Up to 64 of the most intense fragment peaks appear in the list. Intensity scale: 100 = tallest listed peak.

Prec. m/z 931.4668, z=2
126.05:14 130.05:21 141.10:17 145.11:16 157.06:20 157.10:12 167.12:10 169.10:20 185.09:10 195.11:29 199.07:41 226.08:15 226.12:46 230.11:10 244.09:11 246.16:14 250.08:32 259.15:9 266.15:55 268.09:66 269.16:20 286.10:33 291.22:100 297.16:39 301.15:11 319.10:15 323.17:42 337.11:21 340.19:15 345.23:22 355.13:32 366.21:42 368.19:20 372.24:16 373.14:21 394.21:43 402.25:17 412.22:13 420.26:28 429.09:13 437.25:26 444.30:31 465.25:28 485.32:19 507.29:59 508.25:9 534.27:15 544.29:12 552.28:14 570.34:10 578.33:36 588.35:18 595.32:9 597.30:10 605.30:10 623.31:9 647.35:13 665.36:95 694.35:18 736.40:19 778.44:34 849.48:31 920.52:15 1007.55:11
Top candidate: (+42.01)-SSSSPPAGAASAAISASEK(+144.10) (confidence 99%)
Formula: C74[13C]3H128N21[15N]O31 | Precursor mass error: +0.2 ppm | Share of listed intensity explained: 55% | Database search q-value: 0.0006 | Protein match: Serine/threonine-protein phosphatase 2A 56 kDa regulatory subunit alpha isoform (PPP2R5A, Q15172) | Taxon: Homo sapiens | Precursor neutral mass: 1860.919 Da | Order not fixed by the main ion series: P5-A10
Annotation:
126.05 14 unassigned
130.05 21 b1
141.10 17 unassigned
145.11 16 unassigned
157.06 20 unassigned
157.10 12 unassigned
167.12 10 unassigned
169.10 20 unassigned
185.09 10 unassigned
195.11 29 unassigned
199.07 41 b2-H2O
226.08 15 unassigned
226.12 46 PAG internal
230.11 10 AAS internal
244.09 11 unassigned
246.16 14 unassigned
250.08 32 unassigned
259.15 9 unassigned
266.15 55 PPA internal
268.09 66 unassigned
269.16 20 unassigned
286.10 33 b3-H2O
291.22 100 y1
297.16 39 PAGA internal
301.15 11 AASA internal
319.10 15 unassigned
323.17 42 PPAG internal
337.11 21 unassigned
340.19 15 unassigned
345.23 22 unassigned
355.13 32 unassigned
366.21 42 unassigned
368.19 20 PAGAA internal
372.24 16 unassigned
373.14 21 b4-H2O
394.21 43 PPAGA internal
402.25 17 y2-H2O
412.22 13 unassigned
420.26 28 y2
429.09 13 unassigned
437.25 26 unassigned
444.30 31 unassigned
465.25 28 PPAGAA internal
485.32 19 unassigned
507.29 59 y3
508.25 9 unassigned
534.27 15 unassigned
544.29 12 unassigned
552.28 14 unassigned
570.34 10 unassigned
578.33 36 y4
588.35 18 unassigned
595.32 9 unassigned
597.30 10 unassigned
605.30 10 unassigned
623.31 9 unassigned
647.35 13 y5-H2O
665.36 95 y5
694.35 18 unassigned
736.40 19 y15 2+
778.44 34 y6
849.48 31 y7
920.52 15 y8
1007.55 11 y9

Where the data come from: Sampled organism(s): Homo sapiens. Sample conditions: strain: HCT116; material: cells; health: colorectal cancer; itraq mix: metastatic clone (116, 117) vs non-metastatic parent clone (114, 115). Peptides were generated by digestion with trypsin. Spectrometer: LTQ Orbitrap Velos.